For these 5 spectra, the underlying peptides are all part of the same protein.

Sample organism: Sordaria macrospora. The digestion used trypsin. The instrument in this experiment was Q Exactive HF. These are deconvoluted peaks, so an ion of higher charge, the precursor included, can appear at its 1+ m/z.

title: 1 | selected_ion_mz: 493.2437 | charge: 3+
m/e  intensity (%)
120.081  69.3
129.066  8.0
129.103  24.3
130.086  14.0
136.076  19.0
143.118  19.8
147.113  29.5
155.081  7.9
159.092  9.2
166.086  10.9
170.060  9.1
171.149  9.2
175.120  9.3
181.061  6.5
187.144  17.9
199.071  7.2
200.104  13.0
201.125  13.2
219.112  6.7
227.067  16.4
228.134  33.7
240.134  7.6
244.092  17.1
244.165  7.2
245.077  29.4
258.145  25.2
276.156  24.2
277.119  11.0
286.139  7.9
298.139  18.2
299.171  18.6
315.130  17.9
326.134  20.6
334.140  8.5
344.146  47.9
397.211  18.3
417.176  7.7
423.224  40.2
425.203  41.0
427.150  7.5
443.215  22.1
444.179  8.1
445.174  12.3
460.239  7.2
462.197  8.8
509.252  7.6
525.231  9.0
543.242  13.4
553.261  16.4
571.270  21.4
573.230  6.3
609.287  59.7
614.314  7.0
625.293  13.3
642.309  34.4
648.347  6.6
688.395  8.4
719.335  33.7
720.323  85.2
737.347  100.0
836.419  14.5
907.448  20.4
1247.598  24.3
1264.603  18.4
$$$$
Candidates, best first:
* EDVVQAVQDAFEK (prob. 99%)
Assignments:
m/z 147.113: y1
m/z 276.156: y2
m/z 423.224: y3
m/z 609.287: y5
m/z 737.347: y6
m/z 836.419: y7
m/z 907.448: y8
m/z 245.077: b2
m/z 344.146: b3
m/z 443.215: b4
m/z 571.270: b5
m/z 642.309: b6
m/z 129.103: y1-H2O
m/z 130.086: y1-NH3
m/z 258.145: y2-H2O
m/z 719.335: y6-H2O
m/z 720.323: y6-NH3
m/z 509.252: y9-H2O++
m/z 227.067: b2-H2O
m/z 326.134: b3-H2O
m/z 425.203: b4-H2O
m/z 553.261: b5-H2O
m/z 614.314: a6
m/z 200.104: int. QA
m/z 219.112: int. AF
m/z 228.134: int. VQ
m/z 244.092: int. QD
m/z 277.119: int. FE
m/z 299.171: int. VQA
m/z 315.130: int. QDA
m/z 334.140: int. DAF
m/z 462.197: int. QDAF
m/z 120.081: imm(F)

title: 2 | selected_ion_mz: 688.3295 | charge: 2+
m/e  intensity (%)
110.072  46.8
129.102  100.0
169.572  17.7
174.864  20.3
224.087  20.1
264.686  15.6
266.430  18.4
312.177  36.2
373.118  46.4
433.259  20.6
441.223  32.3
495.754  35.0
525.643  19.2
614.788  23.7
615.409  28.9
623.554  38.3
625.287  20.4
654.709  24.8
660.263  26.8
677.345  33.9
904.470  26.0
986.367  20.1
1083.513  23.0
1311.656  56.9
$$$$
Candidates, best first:
* [-17.0265]-QNM[+15.9949]VNIVHEHR (prob. 99%)
Assignments:
m/z 312.177: y2
m/z 441.223: y3
m/z 677.345: y5
m/z 904.470: y7
m/z 373.118: b3
m/z 110.072: imm(H)

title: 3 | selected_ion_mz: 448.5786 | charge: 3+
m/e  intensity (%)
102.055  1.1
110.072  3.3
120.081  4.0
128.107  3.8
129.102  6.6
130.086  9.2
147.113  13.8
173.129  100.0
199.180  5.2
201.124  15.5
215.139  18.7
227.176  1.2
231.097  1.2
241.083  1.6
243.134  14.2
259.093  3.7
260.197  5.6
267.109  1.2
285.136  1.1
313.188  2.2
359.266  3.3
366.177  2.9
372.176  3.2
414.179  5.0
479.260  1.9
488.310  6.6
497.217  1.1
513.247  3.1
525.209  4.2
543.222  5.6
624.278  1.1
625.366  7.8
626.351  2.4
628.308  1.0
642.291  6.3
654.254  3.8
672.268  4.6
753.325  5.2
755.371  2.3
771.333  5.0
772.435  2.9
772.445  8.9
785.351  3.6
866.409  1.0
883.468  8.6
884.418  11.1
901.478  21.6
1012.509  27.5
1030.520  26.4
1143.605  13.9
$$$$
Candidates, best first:
* SLIEEFHEVIK (prob. 99%)
Assignments:
m/z 147.113: y1
m/z 260.197: y2
m/z 359.266: y3
m/z 488.310: y4
m/z 625.366: y5
m/z 313.188: y5++
m/z 772.435: y6
m/z 901.478: y7
m/z 1030.520: y8
m/z 1143.605: y9
m/z 201.124: b2
m/z 129.102: y1-H2O
m/z 130.086: y1-NH3
m/z 883.468: y7-H2O
m/z 1012.509: y8-H2O
m/z 173.129: a2
m/z 199.180: int. LI-CO
m/z 215.139: int. IE-CO
m/z 227.176: int. LI
m/z 231.097: int. EE-CO
m/z 241.083: int. EE-H2O
m/z 243.134: int. IE
m/z 259.093: int. EE
m/z 267.109: int. HE
m/z 285.136: int. FH
m/z 366.177: int. HEV
m/z 372.176: int. IEE
m/z 414.179: int. EFH
m/z 479.260: int. HEVI
m/z 513.247: int. FHEV
m/z 543.222: int. EEFH
m/z 102.055: imm(E)
m/z 110.072: imm(H)
m/z 120.081: imm(F)

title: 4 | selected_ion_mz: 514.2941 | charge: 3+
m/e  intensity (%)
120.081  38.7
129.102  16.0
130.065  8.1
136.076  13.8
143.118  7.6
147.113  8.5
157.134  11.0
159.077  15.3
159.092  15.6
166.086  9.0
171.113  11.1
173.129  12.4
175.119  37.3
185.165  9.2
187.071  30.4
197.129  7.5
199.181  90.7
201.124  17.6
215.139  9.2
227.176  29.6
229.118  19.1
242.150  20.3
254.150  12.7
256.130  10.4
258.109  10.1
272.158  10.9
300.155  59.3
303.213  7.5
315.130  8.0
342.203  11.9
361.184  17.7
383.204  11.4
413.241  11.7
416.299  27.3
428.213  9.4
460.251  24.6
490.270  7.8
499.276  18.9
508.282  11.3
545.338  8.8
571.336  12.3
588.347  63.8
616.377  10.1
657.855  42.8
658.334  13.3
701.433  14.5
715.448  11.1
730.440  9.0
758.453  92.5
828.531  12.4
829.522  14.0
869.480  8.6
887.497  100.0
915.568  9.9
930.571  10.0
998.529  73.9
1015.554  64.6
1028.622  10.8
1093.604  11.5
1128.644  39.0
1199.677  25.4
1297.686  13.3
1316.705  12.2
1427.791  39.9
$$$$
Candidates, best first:
* ILDALQEGLGDLKR (prob. 99%)
Assignments:
m/z 175.119: y1
m/z 303.213: y2
m/z 416.299: y3
m/z 588.347: y5
m/z 701.433: y6
m/z 758.453: y7
m/z 887.497: y8
m/z 1015.554: y9
m/z 508.282: y9++
m/z 1128.644: y10
m/z 1199.677: y11
m/z 657.855: y12++
m/z 1427.791: y13
m/z 227.176: b2
m/z 342.203: b3
m/z 413.241: b4
m/z 869.480: y8-H2O
m/z 998.529: y9-NH3
m/z 499.276: y9-H2O++
m/z 1297.686: y12-NH3
m/z 199.181: a2
m/z 143.118: int. GL-CO
m/z 159.077: int. DA-CO
m/z 171.113: int. GL
m/z 187.071: int. DA
m/z 201.124: int. LD-CO
m/z 229.118: int. LD
m/z 242.150: int. LQ
m/z 258.109: int. QE
m/z 300.155: int. LDA
m/z 315.130: int. QEG
m/z 428.213: int. DALQ

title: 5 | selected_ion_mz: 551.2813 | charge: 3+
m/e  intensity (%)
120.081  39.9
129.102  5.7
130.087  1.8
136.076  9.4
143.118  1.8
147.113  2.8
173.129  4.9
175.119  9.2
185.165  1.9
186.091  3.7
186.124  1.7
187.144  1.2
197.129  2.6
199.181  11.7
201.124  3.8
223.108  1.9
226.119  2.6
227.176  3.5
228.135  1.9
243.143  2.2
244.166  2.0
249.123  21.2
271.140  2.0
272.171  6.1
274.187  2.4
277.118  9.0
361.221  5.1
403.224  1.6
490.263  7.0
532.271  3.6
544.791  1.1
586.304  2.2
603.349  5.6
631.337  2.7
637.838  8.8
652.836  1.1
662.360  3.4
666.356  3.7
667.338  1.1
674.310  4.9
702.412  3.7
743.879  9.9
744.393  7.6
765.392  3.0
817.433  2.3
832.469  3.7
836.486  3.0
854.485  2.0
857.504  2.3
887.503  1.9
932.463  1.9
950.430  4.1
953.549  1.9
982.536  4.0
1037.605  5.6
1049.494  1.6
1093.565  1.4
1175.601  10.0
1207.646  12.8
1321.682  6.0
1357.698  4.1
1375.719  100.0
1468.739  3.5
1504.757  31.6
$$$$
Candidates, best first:
* FETVSRDDVLESVR (prob. 99%)
Assignments:
m/z 175.119: y1
m/z 274.187: y2
m/z 361.221: y3
m/z 490.263: y4
m/z 603.349: y5
m/z 702.412: y6
m/z 817.433: y7
m/z 932.463: y8
m/z 544.791: y9++
m/z 1175.601: y10
m/z 637.838: y11++
m/z 1375.719: y12
m/z 1504.757: y13
m/z 277.118: b2
m/z 950.430: b8
m/z 1049.494: b9
m/z 1357.698: y12-H2O
m/z 743.879: y13-H2O++
m/z 249.123: a2
m/z 173.129: int. TV-CO
m/z 201.124: int. TV
m/z 120.081: imm(F)

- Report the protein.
  Transport protein USO1 (SMACR_09359, A0A8S8ZFR5).